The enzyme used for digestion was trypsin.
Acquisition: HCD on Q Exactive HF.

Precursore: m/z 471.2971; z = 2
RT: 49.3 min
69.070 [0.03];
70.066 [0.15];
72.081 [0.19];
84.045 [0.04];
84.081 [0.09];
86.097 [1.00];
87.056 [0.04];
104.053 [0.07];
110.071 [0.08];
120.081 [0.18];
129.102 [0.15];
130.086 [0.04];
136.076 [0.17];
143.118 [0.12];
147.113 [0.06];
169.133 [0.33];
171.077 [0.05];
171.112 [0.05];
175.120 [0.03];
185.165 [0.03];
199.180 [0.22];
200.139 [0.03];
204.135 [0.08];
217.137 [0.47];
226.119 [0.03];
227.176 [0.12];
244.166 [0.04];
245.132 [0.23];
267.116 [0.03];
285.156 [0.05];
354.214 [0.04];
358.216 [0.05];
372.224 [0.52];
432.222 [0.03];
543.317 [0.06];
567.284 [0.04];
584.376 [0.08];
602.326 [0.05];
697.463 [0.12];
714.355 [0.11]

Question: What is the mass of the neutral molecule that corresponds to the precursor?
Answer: Applying (m/z − 1.00728) × 2 yields 940.580 Da.

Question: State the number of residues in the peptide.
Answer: Peptide length = 9 residues.

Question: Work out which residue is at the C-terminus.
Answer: That is lysine (K).

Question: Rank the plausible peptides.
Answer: IMLLVPAGK, almost certain

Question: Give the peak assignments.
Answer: imm P at 70.066 | imm V at 72.081 | imm K-NH3 at 84.081 | imm L/I at 86.097 | imm M at 104.053 | y1-H2O at 129.102 | y1-NH3 at 130.086 | y1 at 147.113 | LL-CO internal at 199.180 | y2 at 204.135 | a2 at 217.137 | PAG internal at 226.119 | LL internal at 227.176 | b2 at 245.132 | y4-H2O at 354.214 | b3 at 358.216 | y4 at 372.224 | y6 at 584.376 | y7 at 697.463

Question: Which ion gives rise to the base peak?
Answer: The ion at m/z 86.097 is imm L/I, corresponding to the immonium ion of leucine or isoleucine.

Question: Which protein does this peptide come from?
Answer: 6-phosphogluconate dehydrogenase, decarboxylating (SAMN05192545_1063, A0ABY0U8N1, Maribacter dokdonensis), residues 69 to 77 (shared; other genes: 3).

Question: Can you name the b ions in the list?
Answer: b2 and b3.

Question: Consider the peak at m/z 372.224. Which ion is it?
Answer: m/z 372.224 = y4; the last 4 residues (PAGK), charge 1+.